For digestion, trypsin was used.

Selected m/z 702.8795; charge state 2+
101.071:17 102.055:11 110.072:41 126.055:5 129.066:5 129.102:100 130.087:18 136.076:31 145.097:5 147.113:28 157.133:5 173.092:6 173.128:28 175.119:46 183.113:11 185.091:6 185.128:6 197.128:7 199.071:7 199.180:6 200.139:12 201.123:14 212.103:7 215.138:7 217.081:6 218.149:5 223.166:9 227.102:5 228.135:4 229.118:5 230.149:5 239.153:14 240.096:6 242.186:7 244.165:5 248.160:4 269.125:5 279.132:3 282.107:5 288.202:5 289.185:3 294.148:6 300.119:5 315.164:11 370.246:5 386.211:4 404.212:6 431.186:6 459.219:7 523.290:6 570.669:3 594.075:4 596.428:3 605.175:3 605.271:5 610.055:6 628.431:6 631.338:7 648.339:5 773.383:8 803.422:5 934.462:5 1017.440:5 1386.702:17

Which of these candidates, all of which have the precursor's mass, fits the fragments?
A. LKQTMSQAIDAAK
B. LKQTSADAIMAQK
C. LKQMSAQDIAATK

Result: A, LKQTMSQAIDAAK.

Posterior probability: 98%
Identified fragments: 147.11 y1 +K, 218.15 y2 +A, 289.19 y3 +A, 404.21 y4 +D, 803.42 y8, 934.46 y9 +M, 242.19 b2 +LK, 370.25 b3 +Q, 129.10 y1-H2O, 130.09 y1-NH3, 200.14 y2-H2O, 201.12 y2-NH3, 459.22 y9-NH3²⁺, 101.07 imm(Q)